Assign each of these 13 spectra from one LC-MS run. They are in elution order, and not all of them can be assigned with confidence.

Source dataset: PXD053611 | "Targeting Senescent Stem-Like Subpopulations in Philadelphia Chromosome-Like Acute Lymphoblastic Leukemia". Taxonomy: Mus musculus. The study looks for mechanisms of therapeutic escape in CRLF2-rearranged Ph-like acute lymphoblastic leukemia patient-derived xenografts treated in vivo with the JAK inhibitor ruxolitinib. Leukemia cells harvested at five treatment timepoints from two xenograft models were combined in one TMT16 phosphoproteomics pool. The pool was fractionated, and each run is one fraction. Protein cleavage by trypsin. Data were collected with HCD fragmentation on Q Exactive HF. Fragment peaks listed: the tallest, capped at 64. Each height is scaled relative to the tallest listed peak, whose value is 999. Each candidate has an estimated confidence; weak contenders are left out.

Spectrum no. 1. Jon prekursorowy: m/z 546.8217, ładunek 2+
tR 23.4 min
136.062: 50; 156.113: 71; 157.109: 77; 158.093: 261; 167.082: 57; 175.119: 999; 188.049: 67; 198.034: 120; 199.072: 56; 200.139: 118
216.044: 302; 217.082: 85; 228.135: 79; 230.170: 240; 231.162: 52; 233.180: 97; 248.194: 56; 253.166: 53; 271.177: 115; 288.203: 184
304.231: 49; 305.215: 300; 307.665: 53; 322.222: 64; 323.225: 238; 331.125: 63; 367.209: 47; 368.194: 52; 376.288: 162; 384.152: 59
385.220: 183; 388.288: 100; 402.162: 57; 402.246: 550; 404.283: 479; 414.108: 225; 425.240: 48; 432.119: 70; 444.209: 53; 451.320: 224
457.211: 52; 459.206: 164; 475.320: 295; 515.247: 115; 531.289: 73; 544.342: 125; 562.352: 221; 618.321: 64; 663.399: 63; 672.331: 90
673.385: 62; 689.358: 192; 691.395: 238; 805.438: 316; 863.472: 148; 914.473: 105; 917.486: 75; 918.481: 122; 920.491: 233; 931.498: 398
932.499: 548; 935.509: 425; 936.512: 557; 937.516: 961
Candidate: [+304.2071]-VGQSEIR
Reliability: 55%
Identified fragments: {"y1": 175.119, "y2": 288.203, "y6": 689.358, "b1": 404.283, "b5": 805.438, "y1-H2O": 157.109, "y1-NH3": 158.093, "y2-NH3": 271.177, "y5-H2O++": 307.665, "y6-NH3": 672.331, "a1": 376.288, "internal GQSE": 402.162, "cleaved tag": 305.215}

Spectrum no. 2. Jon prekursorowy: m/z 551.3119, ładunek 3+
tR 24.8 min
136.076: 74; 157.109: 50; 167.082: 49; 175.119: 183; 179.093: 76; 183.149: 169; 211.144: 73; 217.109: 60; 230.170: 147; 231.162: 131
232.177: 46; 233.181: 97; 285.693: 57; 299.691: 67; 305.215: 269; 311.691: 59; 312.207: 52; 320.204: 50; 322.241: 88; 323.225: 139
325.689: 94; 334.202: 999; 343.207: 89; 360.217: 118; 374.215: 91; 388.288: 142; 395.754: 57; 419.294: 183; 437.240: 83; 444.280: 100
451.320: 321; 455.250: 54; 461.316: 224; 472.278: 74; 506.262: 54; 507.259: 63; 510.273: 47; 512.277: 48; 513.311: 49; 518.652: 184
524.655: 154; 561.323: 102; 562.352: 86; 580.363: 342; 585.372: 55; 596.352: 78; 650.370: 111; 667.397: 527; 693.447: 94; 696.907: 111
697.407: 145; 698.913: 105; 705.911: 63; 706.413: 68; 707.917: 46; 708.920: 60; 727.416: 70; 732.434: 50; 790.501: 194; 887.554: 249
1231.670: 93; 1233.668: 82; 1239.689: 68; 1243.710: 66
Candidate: [+304.2071]-RTET[+79.9663]VVEK[+304.2071] isolated at M+2
Reliability: 35%
Next best: [+304.2071]-RT[+79.9663]ETVVEK[+304.2071] isolated at M+2 (10%)
Positional isomers that this scan does not fully resolve.
Identified fragments (first sequence): {"y1": 451.320, "y2": 580.363, "b1": 461.316, "b1++": 231.162, "y2-H2O": 562.352, "cleaved tag": 305.215}

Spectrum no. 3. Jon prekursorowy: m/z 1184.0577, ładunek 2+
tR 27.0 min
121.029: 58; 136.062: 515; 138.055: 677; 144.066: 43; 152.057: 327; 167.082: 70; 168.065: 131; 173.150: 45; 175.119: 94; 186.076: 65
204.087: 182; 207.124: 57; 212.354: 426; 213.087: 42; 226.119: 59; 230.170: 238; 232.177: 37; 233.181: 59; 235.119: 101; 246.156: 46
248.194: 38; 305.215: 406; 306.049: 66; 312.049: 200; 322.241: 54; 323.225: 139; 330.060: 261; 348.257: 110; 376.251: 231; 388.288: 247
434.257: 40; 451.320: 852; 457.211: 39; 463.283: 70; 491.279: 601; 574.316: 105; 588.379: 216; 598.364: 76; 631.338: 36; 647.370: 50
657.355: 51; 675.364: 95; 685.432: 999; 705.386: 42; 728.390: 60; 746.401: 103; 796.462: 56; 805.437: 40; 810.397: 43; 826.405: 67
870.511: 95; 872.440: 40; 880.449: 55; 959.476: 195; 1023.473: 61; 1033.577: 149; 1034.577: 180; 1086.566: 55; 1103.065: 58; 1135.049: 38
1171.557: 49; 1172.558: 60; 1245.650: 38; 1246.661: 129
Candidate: [+304.2071]-ADM[+15.9949]TAS[+79.9663]GSPDYGQPHK[+304.2071] isolated at M+1
Reliability: 50%
Next best: [+304.2071]-ADM[+15.9949]TASGS[+79.9663]PDYGQPHK[+304.2071] isolated at M+1 (40%); [+304.2071]-ADM[+15.9949]T[+79.9663]ASGSPDYGQPHK[+304.2071] isolated at M+1 (5%)
Positional isomers that this scan does not fully resolve.
Protein: Friend leukemia integration 1 transcription factor (Fli1, P26323)
Identified fragments (first sequence): {"y1": 451.320, "y2": 588.379, "y3": 685.432, "y5": 870.511, "y6": 1033.577, "y8": 1245.650, "b1": 376.251, "b2": 491.279, "b5": 810.397, "y4-NH3": 796.462, "b3-CH4SO": 574.316, "b4-CH4SO": 675.364, "b5-CH4SO": 746.401, "b8-H3PO4": 1023.473, "a1": 348.257, "a2": 463.283, "cleaved tag": 305.215, "y6 isotope": 1034.577, "y8 isotope": 1246.661}

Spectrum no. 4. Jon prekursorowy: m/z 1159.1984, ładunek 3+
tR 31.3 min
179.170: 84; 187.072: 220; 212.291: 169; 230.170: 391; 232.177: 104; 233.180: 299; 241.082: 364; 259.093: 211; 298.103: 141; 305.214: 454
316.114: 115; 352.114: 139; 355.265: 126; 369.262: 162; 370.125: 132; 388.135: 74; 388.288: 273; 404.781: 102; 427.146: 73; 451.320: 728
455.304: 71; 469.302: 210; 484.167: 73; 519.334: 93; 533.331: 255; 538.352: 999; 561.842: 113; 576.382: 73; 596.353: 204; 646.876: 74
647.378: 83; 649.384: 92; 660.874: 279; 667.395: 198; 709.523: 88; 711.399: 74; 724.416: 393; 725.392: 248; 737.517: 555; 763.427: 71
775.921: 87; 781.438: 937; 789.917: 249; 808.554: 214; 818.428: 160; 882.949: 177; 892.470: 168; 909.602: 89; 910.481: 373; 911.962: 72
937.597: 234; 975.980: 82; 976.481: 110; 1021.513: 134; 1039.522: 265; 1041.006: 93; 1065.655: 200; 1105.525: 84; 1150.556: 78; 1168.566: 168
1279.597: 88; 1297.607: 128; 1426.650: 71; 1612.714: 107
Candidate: no peptide assigned

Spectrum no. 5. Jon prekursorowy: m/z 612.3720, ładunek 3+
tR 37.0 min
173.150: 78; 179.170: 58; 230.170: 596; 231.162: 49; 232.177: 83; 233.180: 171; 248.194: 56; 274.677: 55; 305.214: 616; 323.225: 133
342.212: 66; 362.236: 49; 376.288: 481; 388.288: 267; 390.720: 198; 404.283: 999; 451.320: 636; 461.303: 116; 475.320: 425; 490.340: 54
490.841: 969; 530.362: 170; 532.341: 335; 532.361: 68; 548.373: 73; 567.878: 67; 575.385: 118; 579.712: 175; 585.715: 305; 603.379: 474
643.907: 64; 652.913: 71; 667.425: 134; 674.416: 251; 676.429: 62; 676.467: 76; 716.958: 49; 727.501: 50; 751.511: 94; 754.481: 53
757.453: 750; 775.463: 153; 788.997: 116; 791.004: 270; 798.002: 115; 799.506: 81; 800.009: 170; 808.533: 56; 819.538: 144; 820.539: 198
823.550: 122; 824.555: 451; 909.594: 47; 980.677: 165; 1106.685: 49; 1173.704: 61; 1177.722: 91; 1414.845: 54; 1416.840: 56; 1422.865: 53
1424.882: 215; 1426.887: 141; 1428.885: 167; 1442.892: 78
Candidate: no reliable match

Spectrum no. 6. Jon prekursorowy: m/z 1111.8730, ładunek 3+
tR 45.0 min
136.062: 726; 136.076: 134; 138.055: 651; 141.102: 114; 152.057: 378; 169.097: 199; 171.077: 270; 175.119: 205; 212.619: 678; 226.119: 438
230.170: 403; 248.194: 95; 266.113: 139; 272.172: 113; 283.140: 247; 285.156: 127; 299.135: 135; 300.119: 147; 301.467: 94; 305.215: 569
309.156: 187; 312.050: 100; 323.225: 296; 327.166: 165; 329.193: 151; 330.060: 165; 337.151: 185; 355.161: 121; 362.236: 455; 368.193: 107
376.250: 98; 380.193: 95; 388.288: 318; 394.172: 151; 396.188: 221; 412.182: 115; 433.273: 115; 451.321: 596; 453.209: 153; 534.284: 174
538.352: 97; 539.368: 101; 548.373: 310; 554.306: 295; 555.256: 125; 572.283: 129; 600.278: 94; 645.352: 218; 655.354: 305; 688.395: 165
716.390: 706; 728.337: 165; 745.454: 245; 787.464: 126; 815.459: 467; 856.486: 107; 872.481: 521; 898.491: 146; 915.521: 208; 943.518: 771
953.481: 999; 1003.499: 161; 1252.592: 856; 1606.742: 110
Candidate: [+304.2071]-GP[+15.9949]P[+15.9949]GAVGAP[+15.9949]GPQGFQGPAGEP[+15.9949]GEP[+15.9949]GQTGPAGPR
Reliability: 35%
Identified fragments: {"y1": 175.119, "y2": 272.172, "y3": 329.193, "y6": 554.306, "y7": 655.354, "y10": 953.481, "y13": 1252.592, "y17": 1606.742, "b1": 362.236, "b4": 645.352, "b5": 716.390, "b6": 815.459, "b7": 872.481, "b8": 943.518, "a5": 688.395, "a6": 787.464, "a8": 915.521, "internal GPA": 226.119, "internal GPQ": 283.140, "internal GAVG": 285.156, "internal P[+15.9949]GQ": 299.135, "internal GEP[+15.9949]": 300.119, "internal TGPA": 327.166, "internal P[+15.9949]P[+15.9949]GA": 355.161, "internal P[+15.9949]GPQ": 396.188, "internal P[+15.9949]GPQG": 453.209, "internal P[+15.9949]GPQGF": 600.278, "cleaved tag": 305.215}

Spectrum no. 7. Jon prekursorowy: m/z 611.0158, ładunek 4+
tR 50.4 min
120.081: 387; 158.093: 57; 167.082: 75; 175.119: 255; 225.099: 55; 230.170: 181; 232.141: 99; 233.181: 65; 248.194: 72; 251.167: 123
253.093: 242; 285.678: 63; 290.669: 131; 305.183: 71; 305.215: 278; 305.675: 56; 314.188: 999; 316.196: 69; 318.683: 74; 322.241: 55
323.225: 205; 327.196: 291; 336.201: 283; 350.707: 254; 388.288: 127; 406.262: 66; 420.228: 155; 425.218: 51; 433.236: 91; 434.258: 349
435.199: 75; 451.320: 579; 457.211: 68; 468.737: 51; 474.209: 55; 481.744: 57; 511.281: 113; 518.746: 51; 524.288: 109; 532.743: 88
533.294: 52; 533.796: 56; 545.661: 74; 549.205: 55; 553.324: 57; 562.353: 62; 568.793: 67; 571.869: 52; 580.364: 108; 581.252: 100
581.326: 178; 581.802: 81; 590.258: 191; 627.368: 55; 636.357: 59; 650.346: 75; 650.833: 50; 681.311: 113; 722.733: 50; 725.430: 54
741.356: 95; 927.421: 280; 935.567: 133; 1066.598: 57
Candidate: [+304.2071]-EFC[+57.0215]ADHDIS[+79.9663]PDTS[+79.9663]LRGR isolated at M+1
Reliability: 90%
PTMs: a TMTpro tag on the N-terminus, carbamidomethylation on C3, phosphorylation on S9 and phosphorylation on S13 | Bonds covered: 9 of 16 | Protein: MKIAA3013 protein (Scaf11, Q6ZPE9)
Identified fragments: {"y1": 175.119, "y2": 232.141, "y4++": 251.167, "b1": 434.258, "b2": 581.326, "b3": 741.356, "b5": 927.421, "b6++": 532.743, "b7++": 590.258, "y1-NH3": 158.093, "y5-H3PO4++": 285.678, "y6-H3PO4++": 336.201, "b7-H2O++": 581.252, "b9-H3PO4++": 681.311, "a1": 406.262, "Imm-F": 120.081, "cleaved tag": 305.215}

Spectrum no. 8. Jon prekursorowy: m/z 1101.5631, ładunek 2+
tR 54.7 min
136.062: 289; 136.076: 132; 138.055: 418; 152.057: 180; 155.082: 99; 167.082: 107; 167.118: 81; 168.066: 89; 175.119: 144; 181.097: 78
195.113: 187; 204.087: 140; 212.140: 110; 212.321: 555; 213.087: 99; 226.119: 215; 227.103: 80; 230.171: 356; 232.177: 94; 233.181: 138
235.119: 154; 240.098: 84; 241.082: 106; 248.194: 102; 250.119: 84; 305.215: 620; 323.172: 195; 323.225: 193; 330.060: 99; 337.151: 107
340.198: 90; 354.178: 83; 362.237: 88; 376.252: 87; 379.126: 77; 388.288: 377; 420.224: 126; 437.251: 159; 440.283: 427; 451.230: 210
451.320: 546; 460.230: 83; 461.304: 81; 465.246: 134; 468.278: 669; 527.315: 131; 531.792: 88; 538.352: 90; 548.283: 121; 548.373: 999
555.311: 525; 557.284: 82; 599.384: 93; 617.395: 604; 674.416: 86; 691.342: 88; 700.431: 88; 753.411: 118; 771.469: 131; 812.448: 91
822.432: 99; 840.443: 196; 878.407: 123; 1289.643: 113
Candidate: [+304.2071]-YSPTSPTYSPTS[+79.9663]PK[+304.2071] isolated at M+1
Reliability: 55%
Identified fragments: {"y1": 451.320, "y2": 548.373, "b1": 468.278, "b2": 555.311, "b4": 753.411, "b5": 840.443, "y3-H3PO4": 617.395, "b5-H2O": 822.432, "a1": 440.283, "a2": 527.315, "a5": 812.448, "Imm-Y": 136.076, "cleaved tag": 305.215}

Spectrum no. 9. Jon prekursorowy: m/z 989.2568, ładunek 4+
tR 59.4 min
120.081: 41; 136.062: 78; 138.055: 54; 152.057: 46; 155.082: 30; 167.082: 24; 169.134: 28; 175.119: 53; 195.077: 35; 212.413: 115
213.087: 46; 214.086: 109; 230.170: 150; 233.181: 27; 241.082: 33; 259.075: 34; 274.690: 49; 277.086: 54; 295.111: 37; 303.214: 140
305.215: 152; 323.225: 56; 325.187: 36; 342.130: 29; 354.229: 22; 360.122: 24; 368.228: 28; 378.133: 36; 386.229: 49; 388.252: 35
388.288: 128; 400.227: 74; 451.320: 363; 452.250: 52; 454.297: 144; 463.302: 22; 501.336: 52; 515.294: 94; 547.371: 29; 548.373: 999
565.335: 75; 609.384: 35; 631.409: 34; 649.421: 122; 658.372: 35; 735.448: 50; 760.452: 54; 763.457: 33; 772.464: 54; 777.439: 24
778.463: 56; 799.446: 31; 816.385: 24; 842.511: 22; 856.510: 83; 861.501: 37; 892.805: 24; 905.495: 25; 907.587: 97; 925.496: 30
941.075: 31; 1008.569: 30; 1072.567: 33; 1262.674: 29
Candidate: [+304.2071]-TK[+304.2071]S[+79.9663]PGRAPGTPAPVQEENDSTAFM[+15.9949]ETPK[+304.2071] isolated at M+2
Reliability: 50%
Next best: [+304.2071]-T[+79.9663]K[+304.2071]SPGRAPGTPAPVQEENDSTAFM[+15.9949]ETPK[+304.2071] isolated at M+2 (20%); [+304.2071]-TK[+304.2071]S[+79.9663]PGRAPGTPAPVQEEN[+0.9840]DSTAFM[+15.9949]ETPK[+304.2071] isolated at M+1 (15%)
Protein: Proliferation marker protein Ki-67 (Mki67, E9PVX6)
Identified fragments (first sequence): {"y1": 451.320, "y2": 548.373, "y2++": 274.690, "y3": 649.421, "y4": 778.463, "y5": 925.496, "y6": 1072.567, "b6++": 658.372, "b12++": 905.495, "y3-H2O": 631.409, "y4-H2O": 760.452, "y5-CH4SO": 861.501, "y6-CH4SO": 1008.569, "b3-H3PO4": 907.587, "b3-H3PO4++": 454.297, "b6-H3PO4++": 609.384, "b10-H3PO4++": 772.464, "b12-H3PO4++": 856.510, "internal PG": 155.082, "internal M[+15.9949]E-H2O": 259.075, "internal M[+15.9949]E": 277.086, "internal FM[+15.9949]": 295.111, "internal PVQ": 325.187, "internal M[+15.9949]ET-H2O": 360.122, "internal M[+15.9949]ET": 378.133, "Imm-F": 120.081, "cleaved tag": 305.215}

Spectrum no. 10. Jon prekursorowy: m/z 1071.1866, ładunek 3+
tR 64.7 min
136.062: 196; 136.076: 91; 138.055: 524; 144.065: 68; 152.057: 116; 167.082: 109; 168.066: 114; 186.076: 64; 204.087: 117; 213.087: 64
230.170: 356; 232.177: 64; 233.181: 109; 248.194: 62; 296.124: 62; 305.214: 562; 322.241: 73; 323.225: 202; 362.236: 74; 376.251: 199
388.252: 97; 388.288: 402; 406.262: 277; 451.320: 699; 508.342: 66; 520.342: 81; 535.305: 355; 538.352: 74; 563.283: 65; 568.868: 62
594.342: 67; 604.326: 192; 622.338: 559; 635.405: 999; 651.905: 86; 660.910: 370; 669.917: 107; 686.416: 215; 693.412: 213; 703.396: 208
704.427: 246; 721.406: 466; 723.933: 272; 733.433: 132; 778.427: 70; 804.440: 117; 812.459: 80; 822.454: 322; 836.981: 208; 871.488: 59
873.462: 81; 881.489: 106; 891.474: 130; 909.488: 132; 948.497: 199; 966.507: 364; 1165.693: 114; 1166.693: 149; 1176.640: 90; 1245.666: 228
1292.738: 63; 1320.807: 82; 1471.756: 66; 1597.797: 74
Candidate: [+304.2071]-TESVTSGPLS[+79.9663]PEGS[+79.9663]PSK[+304.2071]S[+79.9663]PSK[+304.2071]
Reliability: 98%
PTMs: a TMTpro tag on the N-terminus, phosphorylation on S10, phosphorylation on S14, a TMTpro tag on K17, phosphorylation on S18 and a TMTpro tag on K21 | Precursor error: +1.8 ppm | Bonds covered: 11 of 20 | Protein: Beta-adducin (Add2, Q9QYB8)
Identified fragments: {"y1": 451.320, "y2": 538.352, "y3": 635.405, "b1": 406.262, "b2": 535.305, "b3": 622.338, "b4": 721.406, "b5": 822.454, "b6": 909.488, "b7": 966.507, "b9": 1176.640, "y2-H2O": 520.342, "y4-H3PO4": 704.427, "y5-H3PO4++": 568.868, "y7-H3PO4": 1320.807, "y7-H3PO4++": 660.910, "b3-H2O": 604.326, "b4-H2O": 703.396, "b5-H2O": 804.440, "b6-H2O": 891.474, "b7-H2O": 948.497, "b10-H3PO4": 1245.666, "b12-H3PO4": 1471.756, "a3": 594.342, "a4": 693.412, "a6": 881.489, "cleaved tag": 305.214}

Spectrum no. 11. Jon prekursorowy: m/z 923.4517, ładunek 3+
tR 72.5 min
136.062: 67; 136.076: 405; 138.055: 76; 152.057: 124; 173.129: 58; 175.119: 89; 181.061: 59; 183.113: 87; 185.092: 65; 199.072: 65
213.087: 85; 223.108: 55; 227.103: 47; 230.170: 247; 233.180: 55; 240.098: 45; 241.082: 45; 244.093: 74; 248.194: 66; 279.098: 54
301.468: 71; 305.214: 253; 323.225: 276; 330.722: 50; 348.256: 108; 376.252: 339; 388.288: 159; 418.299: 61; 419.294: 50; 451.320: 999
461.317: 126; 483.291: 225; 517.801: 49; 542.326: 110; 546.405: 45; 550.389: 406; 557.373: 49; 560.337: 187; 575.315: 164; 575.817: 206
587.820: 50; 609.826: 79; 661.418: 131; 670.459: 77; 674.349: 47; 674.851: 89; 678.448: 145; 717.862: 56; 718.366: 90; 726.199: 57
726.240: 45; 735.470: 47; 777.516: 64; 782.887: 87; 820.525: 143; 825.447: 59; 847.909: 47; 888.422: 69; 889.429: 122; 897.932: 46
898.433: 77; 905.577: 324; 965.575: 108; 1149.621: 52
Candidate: [+304.2071]-RIIYDS[+79.9663]DS[+79.9663]ESEETVQVK[+304.2071] isolated at M+2
Reliability: 30%
Next best: [+304.2071]-RIIYDS[+79.9663]DSES[+79.9663]EETVQVK[+304.2071] isolated at M+2 (30%); [+304.2071]-RIIYDS[+79.9663]DSESEET[+79.9663]VQVK[+304.2071] isolated at M+2 (30%)
Positional isomers that this scan does not fully resolve.
Protein: Replication factor C subunit 1 (Rfc1, P35601)
Identified fragments (first sequence): {"y1": 451.320, "y2": 550.389, "y3": 678.448, "y4": 777.516, "b1": 461.317, "b5": 965.575, "b5++": 483.291, "y3-NH3": 661.418, "b2-NH3": 557.373, "b3-NH3": 670.459, "b6-H3PO4++": 517.801, "b7-H3PO4": 1149.621, "b7-H3PO4++": 575.315, "a2": 546.405, "Imm-Y": 136.076, "cleaved tag": 305.214, "b7-H3PO4++ isotope": 575.817}

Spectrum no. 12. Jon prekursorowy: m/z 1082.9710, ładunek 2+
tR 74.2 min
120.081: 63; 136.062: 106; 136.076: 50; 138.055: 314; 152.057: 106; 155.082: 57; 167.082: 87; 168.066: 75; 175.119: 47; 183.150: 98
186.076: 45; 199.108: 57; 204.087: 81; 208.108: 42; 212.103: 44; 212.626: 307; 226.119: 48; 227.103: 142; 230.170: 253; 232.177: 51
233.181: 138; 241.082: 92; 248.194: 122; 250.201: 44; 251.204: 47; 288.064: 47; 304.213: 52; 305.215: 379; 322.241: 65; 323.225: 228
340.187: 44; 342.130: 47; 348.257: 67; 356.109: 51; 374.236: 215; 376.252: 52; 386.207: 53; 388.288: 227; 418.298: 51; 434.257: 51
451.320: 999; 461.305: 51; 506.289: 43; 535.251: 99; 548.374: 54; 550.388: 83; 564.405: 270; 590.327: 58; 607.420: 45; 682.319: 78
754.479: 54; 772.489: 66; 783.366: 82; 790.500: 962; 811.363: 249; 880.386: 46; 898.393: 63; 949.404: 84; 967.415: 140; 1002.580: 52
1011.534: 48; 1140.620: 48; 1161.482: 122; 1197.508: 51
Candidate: [+304.2071]-ET[+79.9663]C[+57.0215]GC[+57.0215]C[+57.0215]DC[+57.0215]EK[+304.2071]R isolated at M+2
Reliability: 25%
Identified fragments: {"y1": 175.119, "y2": 607.420, "y5": 1011.534, "b1": 434.257, "cleaved tag": 305.215}

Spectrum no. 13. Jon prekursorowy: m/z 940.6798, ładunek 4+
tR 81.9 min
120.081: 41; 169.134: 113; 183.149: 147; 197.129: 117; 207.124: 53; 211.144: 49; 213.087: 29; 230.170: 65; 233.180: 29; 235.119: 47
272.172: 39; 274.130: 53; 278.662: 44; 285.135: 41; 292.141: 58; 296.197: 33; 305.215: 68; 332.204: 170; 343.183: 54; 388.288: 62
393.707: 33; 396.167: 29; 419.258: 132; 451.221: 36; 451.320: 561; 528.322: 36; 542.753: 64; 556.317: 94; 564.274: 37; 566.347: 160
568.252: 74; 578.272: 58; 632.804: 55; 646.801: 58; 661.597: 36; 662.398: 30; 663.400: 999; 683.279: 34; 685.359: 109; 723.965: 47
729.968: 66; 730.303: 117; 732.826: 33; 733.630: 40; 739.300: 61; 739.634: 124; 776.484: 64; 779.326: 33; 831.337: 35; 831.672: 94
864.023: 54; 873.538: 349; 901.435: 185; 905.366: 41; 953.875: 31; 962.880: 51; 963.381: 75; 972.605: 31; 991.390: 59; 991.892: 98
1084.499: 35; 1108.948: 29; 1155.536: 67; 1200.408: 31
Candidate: [+304.2071]-SHETDGGS[+79.9663]AHGDEEDDGPHFEPVVPLPDK[+304.2071] isolated at M+1
Reliability: 50%
Next best: [+304.2071]-SHET[+79.9663]DGGSAHGDEEDDGPHFEPVVPLPDK[+304.2071] isolated at M+1 (25%); [+304.2071]-S[+79.9663]HETDGGSAHGDEEDDGPHFEPVVPLPDK[+304.2071] isolated at M+1 (15%)
Positional isomers that this scan does not fully resolve.
Protein: E3 SUMO-protein ligase RanBP2 (Ranbp2, Q9ERU9)
Identified fragments (first sequence): {"y1": 451.320, "y2": 566.347, "y3": 663.400, "y3++": 332.204, "y4": 776.484, "y5": 873.538, "y6": 972.605, "b16-H3PO4++": 963.381, "b17-H3PO4++": 991.892, "b19-H3PO4++": 1108.948, "internal PV-CO": 169.134, "internal PL-CO": 183.149, "internal PV": 197.129, "internal PH-CO": 207.124, "internal PL": 211.144, "internal PD": 213.087, "internal PH": 235.119, "internal HF": 285.135, "internal GPH": 292.141, "internal PVV": 296.197, "Imm-F": 120.081, "cleaved tag": 305.215}